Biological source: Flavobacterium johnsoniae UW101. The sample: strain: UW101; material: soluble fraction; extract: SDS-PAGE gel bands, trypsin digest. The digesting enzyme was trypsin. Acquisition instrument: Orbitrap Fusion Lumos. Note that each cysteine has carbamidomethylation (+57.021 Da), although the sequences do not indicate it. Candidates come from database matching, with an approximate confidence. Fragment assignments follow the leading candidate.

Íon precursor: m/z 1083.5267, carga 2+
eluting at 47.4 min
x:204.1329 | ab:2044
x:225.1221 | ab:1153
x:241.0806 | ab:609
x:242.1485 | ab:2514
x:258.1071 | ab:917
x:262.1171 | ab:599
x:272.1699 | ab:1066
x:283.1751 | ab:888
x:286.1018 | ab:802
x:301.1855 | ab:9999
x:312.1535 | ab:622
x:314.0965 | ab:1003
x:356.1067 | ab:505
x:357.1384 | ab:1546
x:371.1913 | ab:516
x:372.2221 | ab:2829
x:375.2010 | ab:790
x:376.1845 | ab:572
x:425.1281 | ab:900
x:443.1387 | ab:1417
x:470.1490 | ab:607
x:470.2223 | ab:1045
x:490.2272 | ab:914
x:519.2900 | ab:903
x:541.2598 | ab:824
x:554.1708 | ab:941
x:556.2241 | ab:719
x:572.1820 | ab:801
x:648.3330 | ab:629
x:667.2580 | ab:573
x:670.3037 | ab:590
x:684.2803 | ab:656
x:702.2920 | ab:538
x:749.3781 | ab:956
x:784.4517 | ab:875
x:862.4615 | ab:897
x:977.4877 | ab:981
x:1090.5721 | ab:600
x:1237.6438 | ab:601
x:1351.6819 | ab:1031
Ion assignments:
204.1329	y2
301.1855	y3
372.2221	y4
519.2900	y5
648.3330	y6
749.3781	y7
862.4615	y8
977.4877	y9
1090.5721	y10
1237.6438	y11
1351.6819	y12
242.1485	b2
371.1913	b3
702.2920	b6
283.1751	y3-H2O
225.1221	b2-NH3
684.2803	b6-H2O
258.1071	internal-QE
262.1171	internal-NF
375.2010	internal-INF
376.1845	internal-FLD
490.2272	internal-NFLD
Candidate: IQEDDTINFLDLTEFAPGK
Match probability: 99%
Monoisotopic mass: 2165.0528 Da | Precursor mass error: -6.5 ppm | Intensity explained: 67% | Backbone bonds with an ion: 14 of 18 | Protein match: Aconitate hydratase A (Fjoh_1952, A5FII8) | Taxon: Flavobacterium johnsoniae